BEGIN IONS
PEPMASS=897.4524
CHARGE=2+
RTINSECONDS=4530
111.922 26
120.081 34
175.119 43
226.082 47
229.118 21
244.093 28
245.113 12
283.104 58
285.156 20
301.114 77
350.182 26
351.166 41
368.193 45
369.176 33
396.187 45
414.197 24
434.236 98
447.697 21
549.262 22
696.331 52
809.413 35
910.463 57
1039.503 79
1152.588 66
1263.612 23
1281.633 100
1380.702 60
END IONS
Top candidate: ENGLVEIETLFDSTAR
P(correct): 0.99
Modified residues: none; Chemical formula: C77H124N20O29; Calculated mass: 1792.8843 Da; Explained intensity: 83%; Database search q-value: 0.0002; Organism: Synechococcus elongatus; Neutral mass: 1792.890 Da
Peak annotations:
| m/z | ion |
|---|---|
| 175.119 | y1 +R |
| 434.236 | y4 +STA |
| 549.262 | y5 +D |
| 696.331 | y6 +F |
| 809.413 | y7 +L |
| 910.463 | y8 +T |
| 1039.503 | y9 +E |
| 1152.588 | y10 +I |
| 1281.633 | y11 +E |
| 1380.702 | y12 +V |
| 244.093 | b2 +EN |
| 301.114 | b3 +G |
| 414.197 | b4 +L |
| 1263.612 | y11-H2O |
| 226.082 | b2-H2O |
| 283.104 | b3-H2O |
| 396.187 | b4-H2O |
| 229.118 | int(VE) |
| 285.156 | int(NGL) |
| 120.081 | F immonium |

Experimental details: Derived from Synechococcus elongatus PCC 7942 = FACHB-805. The study examines how thylakoid membranes and photosynthetic complexes are formed in the cyanobacterium Synechococcus elongatus PCC 7942. Thylakoid biogenesis was modulated by light: cultures were grown 14 days under growth light or high light, then the high-light culture was moved to low light for 5 days. Thylakoid membrane proteomes were compared across these stages by label-free quantification. Conditions of this sample: strain: PCC 7942; material: isolated thylakoid membranes; genotype: wild type; medium: BG11; treatment: growth light (40 µmol photons m-2 s-1); time: 14 days. The digest was prepared with trypsin. The measurements were made on Q Exactive.